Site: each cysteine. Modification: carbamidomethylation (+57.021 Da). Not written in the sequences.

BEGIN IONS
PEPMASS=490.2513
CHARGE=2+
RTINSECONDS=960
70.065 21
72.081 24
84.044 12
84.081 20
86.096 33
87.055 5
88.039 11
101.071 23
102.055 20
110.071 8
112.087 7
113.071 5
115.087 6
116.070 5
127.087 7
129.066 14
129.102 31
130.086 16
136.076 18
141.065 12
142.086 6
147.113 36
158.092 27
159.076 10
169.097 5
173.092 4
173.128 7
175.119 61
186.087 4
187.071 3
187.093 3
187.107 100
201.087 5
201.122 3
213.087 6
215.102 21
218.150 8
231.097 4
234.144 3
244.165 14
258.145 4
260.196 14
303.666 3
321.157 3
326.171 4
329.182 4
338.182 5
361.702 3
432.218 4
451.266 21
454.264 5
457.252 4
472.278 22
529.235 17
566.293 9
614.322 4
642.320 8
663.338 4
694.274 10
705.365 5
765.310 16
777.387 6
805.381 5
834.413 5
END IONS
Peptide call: GAERDLYR - firm, 99%
Chemical formula: C41H66N14O14; Share of listed intensity explained: 39%; Cleavages seen: 6 of 7; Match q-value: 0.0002; From protein: Mitochondrial fission process protein 1 (MTFP1, Q9UDX5); Species: Homo sapiens
Assigned peaks: [(84.04, "immonium E-H2O"), (86.10, "immonium L/I"), (88.04, "immonium D"), (101.07, "a(2)"), (102.06, "immonium E"), (112.09, "immonium R-NH3"), (129.07, "b(2)"), (136.08, "immonium Y"), (158.09, "y(1)-NH3"), (175.12, "y(1)"), (321.16, "y(2)-NH3"), (338.18, "y(2)"), (361.70, "y(5)²⁺"), (451.27, "y(3)"), (529.24, "b(5)"), (566.29, "y(4)"), (614.32, "a(6)"), (642.32, "b(6)"), (705.37, "y(5)-NH3"), (777.39, "a(7)"), (805.38, "b(7)"), (834.41, "y(6)-NH3")]

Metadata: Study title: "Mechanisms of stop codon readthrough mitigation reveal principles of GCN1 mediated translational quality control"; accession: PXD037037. Organisms in this study: Caenorhabditis elegans and Homo sapiens. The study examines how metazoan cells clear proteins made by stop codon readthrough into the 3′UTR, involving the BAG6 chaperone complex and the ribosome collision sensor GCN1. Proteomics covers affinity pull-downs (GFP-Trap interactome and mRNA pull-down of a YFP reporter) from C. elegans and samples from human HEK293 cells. Digested with trypsin. Instrument used: Q Exactive HF. Fragmentation used: HCD.